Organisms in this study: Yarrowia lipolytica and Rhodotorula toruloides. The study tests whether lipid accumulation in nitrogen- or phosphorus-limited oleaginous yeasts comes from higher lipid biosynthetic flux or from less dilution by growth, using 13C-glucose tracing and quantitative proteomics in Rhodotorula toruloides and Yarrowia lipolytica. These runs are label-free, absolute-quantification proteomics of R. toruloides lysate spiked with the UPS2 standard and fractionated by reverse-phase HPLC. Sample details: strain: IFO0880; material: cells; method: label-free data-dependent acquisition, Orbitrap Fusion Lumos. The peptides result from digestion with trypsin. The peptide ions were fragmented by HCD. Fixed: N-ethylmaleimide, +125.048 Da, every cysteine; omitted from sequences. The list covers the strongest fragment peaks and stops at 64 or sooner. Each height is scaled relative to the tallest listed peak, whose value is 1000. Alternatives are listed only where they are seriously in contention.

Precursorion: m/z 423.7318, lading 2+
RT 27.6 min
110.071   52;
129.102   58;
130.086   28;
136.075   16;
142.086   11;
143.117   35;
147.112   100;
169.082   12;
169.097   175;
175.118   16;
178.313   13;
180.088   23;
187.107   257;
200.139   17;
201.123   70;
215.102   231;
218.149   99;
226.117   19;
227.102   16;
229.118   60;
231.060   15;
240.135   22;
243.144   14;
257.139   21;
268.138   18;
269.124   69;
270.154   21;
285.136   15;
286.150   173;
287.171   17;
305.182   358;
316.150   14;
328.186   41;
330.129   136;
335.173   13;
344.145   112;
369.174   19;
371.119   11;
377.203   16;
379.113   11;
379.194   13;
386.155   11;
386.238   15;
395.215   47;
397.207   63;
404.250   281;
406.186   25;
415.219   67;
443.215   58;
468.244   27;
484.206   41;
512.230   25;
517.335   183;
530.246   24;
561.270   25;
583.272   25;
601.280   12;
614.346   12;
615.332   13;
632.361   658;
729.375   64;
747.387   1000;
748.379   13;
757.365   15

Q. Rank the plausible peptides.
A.
  VDDIVSAK, 99%

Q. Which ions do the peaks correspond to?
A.
129.102  y1-H2O
130.086  y1-NH3
147.112  y1
187.107  a2
200.139  y2-H2O
201.123  y2-NH3
215.102  b2
218.149  y2
229.118  int. DI
231.060  int. DD
287.171  y3-H2O
305.182  y3
328.186  int. DIV
330.129  b3
344.145  int. DDI
386.238  y4-H2O
404.250  y4
415.219  precursor-NH3 2+
443.215  b4
517.335  y5
614.346  y6-H2O
615.332  y6-NH3
632.361  y6
729.375  y7-H2O
747.387  y7

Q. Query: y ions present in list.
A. y1, y2, y3, y4, y5, y6 and y7.

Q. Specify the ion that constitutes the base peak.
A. Ion y7 is the peak at m/z 747.387: the last 7 residues (DDIVSAK), charge 1+.

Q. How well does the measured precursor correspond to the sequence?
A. -0.5 ppm, based on a calculated m/z of 423.7320.